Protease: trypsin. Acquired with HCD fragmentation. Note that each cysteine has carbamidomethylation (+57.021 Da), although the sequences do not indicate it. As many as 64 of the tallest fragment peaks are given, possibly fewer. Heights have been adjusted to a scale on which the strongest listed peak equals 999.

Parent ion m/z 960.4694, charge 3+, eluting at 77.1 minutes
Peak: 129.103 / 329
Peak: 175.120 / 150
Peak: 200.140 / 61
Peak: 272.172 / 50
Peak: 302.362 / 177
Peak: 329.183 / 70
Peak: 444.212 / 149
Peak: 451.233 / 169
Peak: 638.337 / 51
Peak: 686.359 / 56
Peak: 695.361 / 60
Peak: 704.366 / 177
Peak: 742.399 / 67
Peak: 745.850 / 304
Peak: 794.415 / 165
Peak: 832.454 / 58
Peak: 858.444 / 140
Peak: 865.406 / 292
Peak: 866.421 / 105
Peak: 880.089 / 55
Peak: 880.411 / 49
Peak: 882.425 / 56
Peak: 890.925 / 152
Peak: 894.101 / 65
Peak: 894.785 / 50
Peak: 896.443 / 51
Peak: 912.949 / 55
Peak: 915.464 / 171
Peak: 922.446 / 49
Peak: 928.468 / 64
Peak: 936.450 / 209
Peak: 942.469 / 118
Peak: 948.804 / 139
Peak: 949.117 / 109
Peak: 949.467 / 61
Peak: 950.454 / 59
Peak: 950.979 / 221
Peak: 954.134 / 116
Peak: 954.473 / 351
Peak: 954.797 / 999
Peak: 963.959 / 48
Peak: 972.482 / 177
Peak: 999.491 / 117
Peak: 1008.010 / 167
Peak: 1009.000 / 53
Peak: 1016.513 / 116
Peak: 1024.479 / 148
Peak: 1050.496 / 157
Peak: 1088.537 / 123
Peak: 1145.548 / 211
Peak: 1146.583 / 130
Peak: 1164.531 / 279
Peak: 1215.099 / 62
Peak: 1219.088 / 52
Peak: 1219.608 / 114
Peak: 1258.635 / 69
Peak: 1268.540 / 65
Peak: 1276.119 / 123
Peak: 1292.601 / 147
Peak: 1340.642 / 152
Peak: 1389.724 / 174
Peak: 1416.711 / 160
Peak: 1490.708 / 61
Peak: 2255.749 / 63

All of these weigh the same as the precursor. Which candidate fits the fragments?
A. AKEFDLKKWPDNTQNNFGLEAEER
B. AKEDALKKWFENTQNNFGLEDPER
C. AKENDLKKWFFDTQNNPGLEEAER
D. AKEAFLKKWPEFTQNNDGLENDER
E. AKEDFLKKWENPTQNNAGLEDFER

AKEDFLKKWENPTQNNAGLEDFER, labeled E.

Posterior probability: 0.99
Interpreted peaks: 175.120 y1, 200.140 b2, 329.183 b3, 444.212 b4, 451.233 y3, 638.337 b10^2+, 686.359 b6-H2O, 695.361 b11^2+, 704.366 b6, 745.850 y13^2+, 794.415 b13^2+, 832.454 b7, 858.444 b14^2+, 865.406 y7, 894.101 y22^3+, 915.464 b15^2+, 936.450 y8, 954.473 prec-H2O^3+, 954.797 prec-NH3^3+, 963.959 b16-NH3^2+, 972.482 b16^2+, 999.491 b17-NH3^2+, 1008.010 b17^2+, 1024.479 y17^2+, 1050.496 y9, 1088.537 y18^2+, 1164.531 y10, 1215.099 b21^2+, 1258.635 b10-NH3, 1276.119 y21^2+, 1292.601 y11, 1340.642 y22^2+, 1389.724 b11, 1490.708 y13